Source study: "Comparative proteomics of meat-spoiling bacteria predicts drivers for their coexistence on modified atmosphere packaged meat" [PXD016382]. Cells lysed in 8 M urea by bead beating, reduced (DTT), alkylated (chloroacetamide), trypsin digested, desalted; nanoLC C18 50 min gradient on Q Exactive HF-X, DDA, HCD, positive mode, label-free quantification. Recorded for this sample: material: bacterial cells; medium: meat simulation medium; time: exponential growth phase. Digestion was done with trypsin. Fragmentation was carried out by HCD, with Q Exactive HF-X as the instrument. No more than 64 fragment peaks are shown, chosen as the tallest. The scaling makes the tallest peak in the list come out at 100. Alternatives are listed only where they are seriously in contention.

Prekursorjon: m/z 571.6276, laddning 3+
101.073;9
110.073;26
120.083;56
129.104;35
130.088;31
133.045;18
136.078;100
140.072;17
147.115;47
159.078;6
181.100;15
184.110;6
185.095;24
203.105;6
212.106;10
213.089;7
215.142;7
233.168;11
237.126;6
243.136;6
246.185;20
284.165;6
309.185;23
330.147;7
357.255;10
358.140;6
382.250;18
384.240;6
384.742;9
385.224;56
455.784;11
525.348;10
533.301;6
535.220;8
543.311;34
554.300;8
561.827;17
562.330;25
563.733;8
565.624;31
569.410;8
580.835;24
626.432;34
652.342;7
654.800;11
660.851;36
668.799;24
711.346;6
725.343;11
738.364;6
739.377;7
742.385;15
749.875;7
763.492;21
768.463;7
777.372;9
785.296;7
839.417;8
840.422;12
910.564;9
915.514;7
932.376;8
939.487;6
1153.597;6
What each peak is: 136.078 -> imm(Y); 120.083 -> imm(F); 147.115 -> y1; 660.851 -> y11²⁺; 129.104 -> y1-H2O; 626.432 -> y6; 565.624 -> parent-H2O³⁺; 130.088 -> y1-NH3; 110.073 -> imm(H); 580.835 -> y10²⁺; 668.799 -> b11-H2O²⁺; 763.492 -> y7; 246.185 -> y2; 382.250 -> y7²⁺; 133.045 -> imm(C(cam)); 742.385 -> y12²⁺; 725.343 -> b12-H2O²⁺; 455.784 -> y8²⁺; 212.106 -> b2-H2O; 910.564 -> y8; 101.073 -> a1; 569.410 -> y5; 563.733 -> b9-H2O²⁺; 535.220 -> b8-H2O²⁺; 932.376 -> b7-H2O; 213.089 -> b2-NH3; 652.342 -> y11-NH3²⁺; 785.296 -> b6-H2O
Proposed peptide: QTYC[+57.0215]SYFHGPLLVK
Confidence in the match: near certain
Molecular formula: C80H117N19O21S
Theoretical neutral mass: 1711.8392 Da
Share of listed intensity explained: 60%
Bond coverage: 9 of 13
Measured neutral mass: 1711.861 Da
Residues the ladder does not order: Q1-T2, S5-Y6, P10-L12